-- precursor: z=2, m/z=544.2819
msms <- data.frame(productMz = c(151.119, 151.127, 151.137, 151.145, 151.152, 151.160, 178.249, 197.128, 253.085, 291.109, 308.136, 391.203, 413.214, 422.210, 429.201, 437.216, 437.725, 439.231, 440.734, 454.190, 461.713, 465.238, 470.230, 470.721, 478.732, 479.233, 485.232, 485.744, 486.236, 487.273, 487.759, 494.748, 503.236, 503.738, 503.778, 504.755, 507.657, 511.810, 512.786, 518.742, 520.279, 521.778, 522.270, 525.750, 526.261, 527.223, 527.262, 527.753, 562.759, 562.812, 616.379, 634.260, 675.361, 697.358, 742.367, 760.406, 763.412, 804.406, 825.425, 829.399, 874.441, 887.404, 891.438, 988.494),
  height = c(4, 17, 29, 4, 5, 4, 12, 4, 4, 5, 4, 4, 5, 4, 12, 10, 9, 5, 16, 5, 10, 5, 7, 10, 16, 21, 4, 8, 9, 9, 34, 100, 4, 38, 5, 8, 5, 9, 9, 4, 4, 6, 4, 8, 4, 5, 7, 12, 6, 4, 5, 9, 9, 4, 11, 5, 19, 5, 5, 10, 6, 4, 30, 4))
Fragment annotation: 391.203 = y3 | 675.361 = y5 | 804.406 = y6 | 891.438 = y7 | 988.494 = y8 | 494.748 = y8++ | 197.128 = b2 | 697.358 = b6 | 825.425 = b7 | 413.214 = b7++ | 478.732 = b8++ | 437.216 = y7-H2O++ | 485.744 = y8-H2O++ | 486.236 = y8-NH3++ | 470.230 = b8-NH3++
Top hit: VPSEQRQML - 0.99
Precursor mass error: +0.1 ppm; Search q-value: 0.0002; Source protein: TATA box-binding protein-associated factor RNA polymerase I subunit C (TAF1C, Q15572); Taxon: Homo sapiens; Stretches of unproven order: Q5-R6
Likely also present: NPNM(+15.99)RLSQL (2+, m/z 544.78): 616.379 = y5 | 742.367 = b6 | 763.412 = y6 | 829.399 = b7

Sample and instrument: Sample source (organism): Homo sapiens. Digestion enzyme: none used. Fragmented using CID.